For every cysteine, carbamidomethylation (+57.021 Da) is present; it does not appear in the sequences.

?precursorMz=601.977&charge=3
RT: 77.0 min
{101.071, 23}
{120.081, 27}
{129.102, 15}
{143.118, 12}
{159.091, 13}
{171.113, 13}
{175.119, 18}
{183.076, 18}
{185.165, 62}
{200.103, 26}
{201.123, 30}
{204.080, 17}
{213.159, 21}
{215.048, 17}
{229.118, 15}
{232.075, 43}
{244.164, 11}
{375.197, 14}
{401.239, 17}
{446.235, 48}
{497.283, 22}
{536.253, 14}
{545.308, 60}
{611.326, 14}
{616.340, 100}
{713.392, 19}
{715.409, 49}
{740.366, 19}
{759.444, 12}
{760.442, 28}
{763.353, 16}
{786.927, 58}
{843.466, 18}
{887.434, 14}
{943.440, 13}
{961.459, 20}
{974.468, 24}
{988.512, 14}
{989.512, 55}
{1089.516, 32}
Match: ACFLRDPTQVAVAAER (0.99)
Modifications: only the fixed ones | Elemental formula: C77H126N24O24S | Intensity explained: 58% | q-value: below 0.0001 | Residues whose order the peaks leave open: A1-C2, L4-D6, P7-T8, A14-E15
Ion assignments: 175.12 is y1 | 375.20 is y3 | 446.24 is y4 | 545.31 is y5 | 616.34 is y6 | 715.41 is y7 | 843.47 is y8 | 713.39 is y13²⁺ | 786.93 is y14²⁺ | 232.08 is b2 | 763.35 is b6 | 961.46 is b8 | 1089.52 is b9 | 943.44 is b8-H2O | 536.25 is b9-H2O²⁺ | 204.08 is a2 | 143.12 is internal VA-CO | 171.11 is internal VA | 101.07 is imm(Q) | 120.08 is imm(F)
Likely also present: DLSFENPGAPR, 2+, precursor 601.79. Ions: 229.12 is b2 | 497.28 is y5 | 611.33 is y6 | 740.37 is y7 | 887.43 is y8 | 974.47 is y9

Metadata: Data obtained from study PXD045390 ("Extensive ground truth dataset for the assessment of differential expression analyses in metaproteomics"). Proteins were digested with trypsin. The instrument was Orbitrap Exploris 480, and the fragmentation method was HCD.